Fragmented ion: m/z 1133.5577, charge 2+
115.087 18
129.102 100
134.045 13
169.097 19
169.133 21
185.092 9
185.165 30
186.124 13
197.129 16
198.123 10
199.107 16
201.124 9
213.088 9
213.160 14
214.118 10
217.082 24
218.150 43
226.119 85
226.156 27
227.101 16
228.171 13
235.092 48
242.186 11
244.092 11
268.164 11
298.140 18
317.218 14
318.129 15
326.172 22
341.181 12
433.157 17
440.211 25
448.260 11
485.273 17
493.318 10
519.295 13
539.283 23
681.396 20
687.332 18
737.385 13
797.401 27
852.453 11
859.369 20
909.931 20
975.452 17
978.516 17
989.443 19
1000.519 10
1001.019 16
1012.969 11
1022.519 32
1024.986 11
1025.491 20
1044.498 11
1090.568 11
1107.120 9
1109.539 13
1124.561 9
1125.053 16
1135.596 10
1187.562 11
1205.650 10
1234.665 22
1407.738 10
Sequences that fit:
#1 LKAGDSDGDGKIGADEFAAMVKA: 0.90
Modified residues: none
Formula: C96H156N26O35S
Mass error: +2.7 ppm
Intensity explained: 24%
Bond coverage: 10 of 22
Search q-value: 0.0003
From protein: Parvalbumin (D2KQG1)
Residues: 87-109
Measured neutral mass: 2265.101 Da
Assignments: 201.124 -> y2-NH3; 218.150 -> y2; 242.186 -> b2; 244.092 -> int. AGD; 317.218 -> y3; 448.260 -> y4; 485.273 -> b5; 519.295 -> y5; 687.332 -> b7; 909.931 -> b19^2; 975.452 -> b20^2; 1012.969 -> y21^2; 1024.986 -> b21^2; 1025.491 -> b21^2 iso1; 1044.498 -> b11; 1109.539 -> y11; 1124.561 -> precursor-H2O^2; 1125.053 -> precursor-NH3^2; 1407.738 -> y14

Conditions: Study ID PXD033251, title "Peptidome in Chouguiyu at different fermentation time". This one is from Siniperca chuatsi. Conditions of this sample: material: fermented fish (Chouguiyu); treatment: spontaneous fermentation; time: 8 days fermentation; extract: peptide extract (0.01 M HCl, ethanol deproteinised). The analysis was done without digesting the sample with a protease. Which instrument and fragmentation? Q Exactive HF and HCD.